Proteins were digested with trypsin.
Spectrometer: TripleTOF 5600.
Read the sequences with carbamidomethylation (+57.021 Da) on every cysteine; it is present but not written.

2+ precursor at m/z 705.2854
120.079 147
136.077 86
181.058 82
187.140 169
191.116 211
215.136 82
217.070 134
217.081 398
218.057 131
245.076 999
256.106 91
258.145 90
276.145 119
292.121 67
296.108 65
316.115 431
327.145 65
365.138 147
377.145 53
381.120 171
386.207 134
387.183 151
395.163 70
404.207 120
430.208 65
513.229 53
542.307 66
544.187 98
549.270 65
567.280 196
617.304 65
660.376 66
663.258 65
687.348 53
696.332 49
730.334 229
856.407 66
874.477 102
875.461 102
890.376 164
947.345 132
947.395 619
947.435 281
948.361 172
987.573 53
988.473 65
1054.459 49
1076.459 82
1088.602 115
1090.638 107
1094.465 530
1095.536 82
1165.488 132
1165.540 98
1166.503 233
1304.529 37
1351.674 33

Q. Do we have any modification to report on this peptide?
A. No, there is none to report.

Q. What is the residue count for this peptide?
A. The peptide is 11 residues long.

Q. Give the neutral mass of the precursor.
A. 1408.556 Da, where the mass equals 2 times (m/z − 1.00728).

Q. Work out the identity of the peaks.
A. y3 +QEK (404.21), y4 +Y (567.28), y5 +Y (730.33), y6 +C (890.38), y7 +G (947.40), y8 +F (1094.47), y9 +A (1165.49), b2 +DE (245.08), b3 +A (316.12), y2-H2O (258.15), y3-H2O (386.21), y3-NH3 (387.18), y4-H2O (549.27), y8-H2O (1076.46), a2 (217.08), internal GCYY (544.19), F immonium (120.08), Y immonium (136.08)

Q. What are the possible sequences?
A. DEAFGCYYQEK (99%)

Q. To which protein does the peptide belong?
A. Signal transducer and activator of transcription 2 (STAT2, P52630), residues 671 to 681.

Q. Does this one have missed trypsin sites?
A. Zero missed sites.

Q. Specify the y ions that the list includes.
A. y3, y4, y5, y6, y7, y8 and y9.